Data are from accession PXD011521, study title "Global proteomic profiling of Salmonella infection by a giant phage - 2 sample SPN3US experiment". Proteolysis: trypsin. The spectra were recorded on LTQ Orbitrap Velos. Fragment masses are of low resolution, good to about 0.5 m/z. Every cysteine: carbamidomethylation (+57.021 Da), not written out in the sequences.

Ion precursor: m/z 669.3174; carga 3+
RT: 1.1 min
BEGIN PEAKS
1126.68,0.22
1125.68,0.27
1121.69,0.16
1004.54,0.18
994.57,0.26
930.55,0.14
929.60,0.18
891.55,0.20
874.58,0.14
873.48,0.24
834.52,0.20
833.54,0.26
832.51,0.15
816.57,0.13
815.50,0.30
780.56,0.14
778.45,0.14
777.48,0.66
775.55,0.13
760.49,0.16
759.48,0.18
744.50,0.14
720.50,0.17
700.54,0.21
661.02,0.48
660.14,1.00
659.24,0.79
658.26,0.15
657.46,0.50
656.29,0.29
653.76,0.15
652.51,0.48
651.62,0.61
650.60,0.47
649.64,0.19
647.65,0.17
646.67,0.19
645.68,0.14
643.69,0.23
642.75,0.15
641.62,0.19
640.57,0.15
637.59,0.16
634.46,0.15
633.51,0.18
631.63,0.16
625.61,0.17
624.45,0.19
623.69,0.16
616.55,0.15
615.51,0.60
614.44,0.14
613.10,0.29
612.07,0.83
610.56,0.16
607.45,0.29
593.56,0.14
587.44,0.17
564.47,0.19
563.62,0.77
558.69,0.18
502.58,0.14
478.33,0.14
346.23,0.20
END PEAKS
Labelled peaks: [(478.33, "y4"), (607.45, "y5 +E"), (720.50, "y6 +L"), (777.48, "y7 +G"), (1004.54, "y9 +NI"), (659.24, "y12^2 +ALE"), (615.51, "b12^2"), (700.54, "b14^2 +GL"), (815.50, "b16^2 +ET"), (759.48, "y14^2 or y7-18"), (778.45, "y7 13C")]
Top hit: TGNTDSLALENIGLETDSR
Probability correct: 90%
PTMs: none
Mass error: -14.8 ppm
Explained intensity: 22%
Precursor neutral mass: 2004.930 Da
Residues whose order the peaks leave open: T1-L7, A8-E10, N11-I12, D17-R19